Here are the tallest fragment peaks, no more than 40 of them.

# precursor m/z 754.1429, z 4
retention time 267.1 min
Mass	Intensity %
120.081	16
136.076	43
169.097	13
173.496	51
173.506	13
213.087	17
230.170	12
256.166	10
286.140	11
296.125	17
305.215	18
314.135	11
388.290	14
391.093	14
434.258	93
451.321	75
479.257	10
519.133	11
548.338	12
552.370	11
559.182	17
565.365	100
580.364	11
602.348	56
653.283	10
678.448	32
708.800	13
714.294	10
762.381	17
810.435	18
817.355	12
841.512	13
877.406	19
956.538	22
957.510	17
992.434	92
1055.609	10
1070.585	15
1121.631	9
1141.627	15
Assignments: y1 +K[+304.2071] at 451.321 | y2 +E at 580.364 | y8-NH3++ at 602.348 | intact tag at 305.215
What it could be: {"[+304.2071]-AQEAC[+57.0215]GPLEM[+15.9949]DSALSVVQNLEK[+304.2071]": "possible, 60%"}
Observed mass: 3012.542 Da

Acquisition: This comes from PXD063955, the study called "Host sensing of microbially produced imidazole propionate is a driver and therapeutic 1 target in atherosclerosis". Organism(s): Mus musculus. The digest was prepared with trypsin. Recorded with HCD fragmentation (instrument: Orbitrap Fusion).